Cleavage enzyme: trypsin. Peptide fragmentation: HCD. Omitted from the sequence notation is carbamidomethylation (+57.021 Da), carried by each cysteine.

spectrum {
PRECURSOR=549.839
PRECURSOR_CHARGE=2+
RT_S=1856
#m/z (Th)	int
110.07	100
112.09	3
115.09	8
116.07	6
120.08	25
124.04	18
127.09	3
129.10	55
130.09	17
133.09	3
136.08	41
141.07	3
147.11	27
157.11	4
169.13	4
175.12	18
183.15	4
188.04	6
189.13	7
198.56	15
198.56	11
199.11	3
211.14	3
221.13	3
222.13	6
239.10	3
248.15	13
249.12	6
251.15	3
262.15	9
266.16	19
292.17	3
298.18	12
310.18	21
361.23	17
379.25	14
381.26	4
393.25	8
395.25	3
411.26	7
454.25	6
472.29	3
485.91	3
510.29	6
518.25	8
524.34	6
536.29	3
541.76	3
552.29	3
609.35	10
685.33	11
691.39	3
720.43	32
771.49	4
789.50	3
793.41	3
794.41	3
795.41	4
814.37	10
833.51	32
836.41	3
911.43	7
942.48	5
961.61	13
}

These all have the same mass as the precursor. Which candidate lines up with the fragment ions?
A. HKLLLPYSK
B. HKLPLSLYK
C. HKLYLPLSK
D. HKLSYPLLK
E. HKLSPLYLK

B, namely HKLPLSLYK.

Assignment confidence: 99%
Peak identities:
- Imm-H, 110.07
- y1-H2O, 129.10
- y1-NH3, 130.09
- Imm-Y, 136.08
- y1, 147.11
- int LP-CO, 183.15
- int LP, 211.14
- b2-H2O, 248.15
- b2, 266.16
- y2-H2O, 292.17
- int PLS, 298.18
- y2, 310.18
- b3-H2O, 361.23
- b3, 379.25
- b7++, 395.25
- int LPLS, 411.26
- y4, 510.29
- y6, 720.43
- b7-H2O, 771.49
- b7, 789.50
- y7, 833.51
- y8, 961.61